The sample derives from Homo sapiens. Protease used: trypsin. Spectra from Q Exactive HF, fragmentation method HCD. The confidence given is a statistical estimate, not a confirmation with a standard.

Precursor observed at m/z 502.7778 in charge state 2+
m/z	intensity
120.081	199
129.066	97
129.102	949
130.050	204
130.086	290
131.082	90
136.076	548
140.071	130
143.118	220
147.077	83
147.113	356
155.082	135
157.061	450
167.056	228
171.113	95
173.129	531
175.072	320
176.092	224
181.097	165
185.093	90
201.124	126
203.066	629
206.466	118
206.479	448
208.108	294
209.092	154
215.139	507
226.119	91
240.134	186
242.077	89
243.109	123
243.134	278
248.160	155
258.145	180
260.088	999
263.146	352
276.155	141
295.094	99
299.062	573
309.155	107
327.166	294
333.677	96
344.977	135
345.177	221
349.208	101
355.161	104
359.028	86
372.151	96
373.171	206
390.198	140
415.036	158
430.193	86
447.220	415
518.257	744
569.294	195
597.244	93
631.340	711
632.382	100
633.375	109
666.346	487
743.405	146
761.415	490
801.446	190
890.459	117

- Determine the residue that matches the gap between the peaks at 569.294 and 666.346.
  The residue matching the gap of 97.052 is proline (P), residue mass 97.053.

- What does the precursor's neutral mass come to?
  First m/z − 1.00728, then × 2: 1003.541 Da.

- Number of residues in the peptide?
  9 residues long.

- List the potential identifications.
  QPLPGYTTK
How sure: secure, 99%
Lower-ranked matches: none found

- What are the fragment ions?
  y1-H2O 129.10, Y immonium 136.08, y7-H2O 761.42, y6 666.35, y1 147.11, b2-H2O 208.11, y1-NH3 130.09, y5 569.29, y2 248.16, b2-NH3 209.09, y3 349.21, y6++ 333.68, b2 226.12

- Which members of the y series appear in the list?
  y1, y2, y3, y5 and y6.